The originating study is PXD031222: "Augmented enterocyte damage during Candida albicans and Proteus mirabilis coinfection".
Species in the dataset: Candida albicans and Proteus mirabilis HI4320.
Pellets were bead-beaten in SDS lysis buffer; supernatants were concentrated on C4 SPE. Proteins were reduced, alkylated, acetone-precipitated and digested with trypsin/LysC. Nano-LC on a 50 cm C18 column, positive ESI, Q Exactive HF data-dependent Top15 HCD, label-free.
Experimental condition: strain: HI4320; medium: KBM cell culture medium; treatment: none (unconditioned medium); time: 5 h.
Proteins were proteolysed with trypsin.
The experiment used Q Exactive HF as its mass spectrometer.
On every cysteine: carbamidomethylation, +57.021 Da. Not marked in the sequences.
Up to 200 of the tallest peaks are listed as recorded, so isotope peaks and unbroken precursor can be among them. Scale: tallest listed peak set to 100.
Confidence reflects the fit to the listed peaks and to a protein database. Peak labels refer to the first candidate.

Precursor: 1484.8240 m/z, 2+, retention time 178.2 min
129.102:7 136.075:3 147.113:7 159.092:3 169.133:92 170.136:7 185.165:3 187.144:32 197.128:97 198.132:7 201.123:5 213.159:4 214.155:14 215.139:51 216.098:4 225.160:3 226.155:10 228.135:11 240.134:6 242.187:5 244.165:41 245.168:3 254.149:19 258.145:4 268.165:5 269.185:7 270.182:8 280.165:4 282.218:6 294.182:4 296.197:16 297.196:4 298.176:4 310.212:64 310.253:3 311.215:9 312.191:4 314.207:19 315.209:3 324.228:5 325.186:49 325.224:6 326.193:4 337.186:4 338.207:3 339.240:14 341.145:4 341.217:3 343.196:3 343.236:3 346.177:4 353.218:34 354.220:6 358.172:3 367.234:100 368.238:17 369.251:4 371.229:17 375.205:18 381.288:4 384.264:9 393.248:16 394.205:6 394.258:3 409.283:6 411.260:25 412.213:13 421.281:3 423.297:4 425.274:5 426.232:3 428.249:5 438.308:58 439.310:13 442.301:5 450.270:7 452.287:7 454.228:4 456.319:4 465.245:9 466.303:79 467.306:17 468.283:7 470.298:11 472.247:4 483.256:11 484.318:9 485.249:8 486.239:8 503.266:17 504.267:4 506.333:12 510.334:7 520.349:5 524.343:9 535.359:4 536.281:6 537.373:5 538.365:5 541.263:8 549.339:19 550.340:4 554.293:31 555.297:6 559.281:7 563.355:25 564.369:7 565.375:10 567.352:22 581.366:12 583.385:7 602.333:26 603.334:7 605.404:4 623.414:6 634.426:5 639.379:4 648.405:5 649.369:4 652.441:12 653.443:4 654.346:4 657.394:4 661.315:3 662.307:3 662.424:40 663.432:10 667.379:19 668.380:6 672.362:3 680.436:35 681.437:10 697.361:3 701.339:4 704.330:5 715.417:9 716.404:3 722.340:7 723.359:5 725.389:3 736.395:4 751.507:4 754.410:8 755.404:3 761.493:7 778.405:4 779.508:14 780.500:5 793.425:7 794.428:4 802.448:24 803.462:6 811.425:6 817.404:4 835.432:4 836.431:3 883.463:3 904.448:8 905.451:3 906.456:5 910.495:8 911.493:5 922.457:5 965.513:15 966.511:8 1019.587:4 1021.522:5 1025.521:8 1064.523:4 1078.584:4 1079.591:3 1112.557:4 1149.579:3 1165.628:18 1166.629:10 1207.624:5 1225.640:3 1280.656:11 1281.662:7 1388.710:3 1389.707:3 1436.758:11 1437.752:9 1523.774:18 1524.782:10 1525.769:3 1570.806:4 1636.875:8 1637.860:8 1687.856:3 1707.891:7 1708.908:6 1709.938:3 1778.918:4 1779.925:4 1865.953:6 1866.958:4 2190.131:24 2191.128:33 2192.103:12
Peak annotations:
147.11,y1
244.17,y2
375.21,y3
503.27,y4
602.33,y5
715.42,y6
802.45,y7
965.51,y8
1078.58,y9
1165.63,y10
1280.66,y11
1436.76,y13
1523.77,y14
1636.88,y15
1707.89,y16
1778.92,y17
1865.95,y18
2190.13,y21
215.14,b2
314.21,b3
411.26,b4
510.33,b5
623.41,b6
680.44,b7
779.51,b8
129.10,y1-H2O
226.16,y2-H2O
486.24,y4-NH3
197.13,b2-H2O
296.20,b3-H2O
393.25,b4-H2O
605.40,b6-H2O
662.42,b7-H2O
761.49,b8-H2O
187.14,a2
652.44,a7
751.51,a8
240.13,int. LSG-H2O
254.15,int. GVP
258.15,int. LSG
270.18,int. VLG
310.21,int. LVP
325.19,int. PVQ
341.22,int. IVQ
343.20,int. SAAL
353.22,int. GVPV
358.17,int. QSAA
367.23,int. PVLG
369.25,int. VLGV
409.28,int. LVPV
428.25,int. SIVQ
466.30,int. PVLGV
483.26,int. PVQSA
554.29,int. PVQSAA
563.36,int. PVLGVP
136.08,imm. Y
198.13,b2-H2O iso1
245.17,y2 iso1
311.22,int. LVP iso1
315.21,b3 iso1
326.19,int. PVQ iso1
354.22,int. GVPV iso1
368.24,int. PVLG iso1
467.31,int. PVLGV iso1
504.27,y4 iso1
555.30,int. PVQSAA iso1
603.33,y5 iso1
653.44,a7 iso1
663.43,b7-H2O iso1
681.44,b7 iso1
966.51,y8 iso1
1079.59,y9 iso1
1166.63,y10 iso1
1281.66,y11 iso1
1437.75,y13 iso1
1524.78,y14 iso1
1708.91,y16 iso1
1779.93,y17 iso1
1866.96,y18 iso1
2191.13,y21 iso1
Rank 1: TLVPVLGVPVQSAALSGVDSLYSIVQMPK
Confidence: 99%
PTMs: none
Chemical formula: C135H226N32O40S
Calculated monoisotopic mass: 2967.6355 Da
Precursor error: -0.7 ppm
Bond coverage: 24 of 28
Protein match: N5-carboxyaminoimidazole ribonucleotide mutase (purE, B4F1M9)
Organism: Proteus mirabilis
Order not fixed by the main ion series: T1-L2, P9-Q11, G17-V18